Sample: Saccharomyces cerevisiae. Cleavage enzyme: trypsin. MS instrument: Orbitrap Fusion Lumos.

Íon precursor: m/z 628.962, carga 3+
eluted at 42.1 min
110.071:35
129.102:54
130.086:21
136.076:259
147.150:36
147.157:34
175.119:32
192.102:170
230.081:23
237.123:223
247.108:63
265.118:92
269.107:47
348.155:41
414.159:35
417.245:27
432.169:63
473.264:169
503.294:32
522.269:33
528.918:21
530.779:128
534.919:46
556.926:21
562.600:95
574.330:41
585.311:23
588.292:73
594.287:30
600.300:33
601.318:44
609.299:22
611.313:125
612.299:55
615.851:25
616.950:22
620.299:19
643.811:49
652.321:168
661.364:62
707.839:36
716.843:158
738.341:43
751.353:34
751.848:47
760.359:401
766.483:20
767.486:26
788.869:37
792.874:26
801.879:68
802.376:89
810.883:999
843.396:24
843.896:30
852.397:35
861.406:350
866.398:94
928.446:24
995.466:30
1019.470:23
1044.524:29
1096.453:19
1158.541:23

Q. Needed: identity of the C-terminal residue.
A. Arginine (R).

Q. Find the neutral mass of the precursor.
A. 1883.864 Da, found by subtracting 1.00728 from the m/z and multiplying the difference by 3.

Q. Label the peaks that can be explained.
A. y(1) +R 175.119; y(8)++ 473.264; y(9)++ +D 530.779; y(10)++ +D 588.292; y(11)++ +Q 652.321; y(12)++ +E 716.843; y(13)++ +S 760.359; y(14)++ +T 810.883; y(15)++ +T 861.406; b(2) +YT 265.118; y(9)-NH3++ 522.269; y(10)-NH3 1158.541; y(11)-NH3++ 643.811; y(12)-H2O++ 707.839; y(13)-H2O++ 751.353; y(13)-NH3++ 751.848; y(14)-H2O++ 801.879; y(14)-NH3++ 802.376; y(15)-H2O++ 852.397; b(2)-H2O 247.108; b(3)-H2O 348.155; a(2) 237.123; imm Y 136.076

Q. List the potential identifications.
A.
#1 YTTSEQDDQSATINRR (99%)

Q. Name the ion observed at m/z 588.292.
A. Ion: y(10)++. m/z: 588.292. Corresponds to the last 10 residues (DDQSATINRR), charge 2+.

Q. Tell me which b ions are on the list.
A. b2.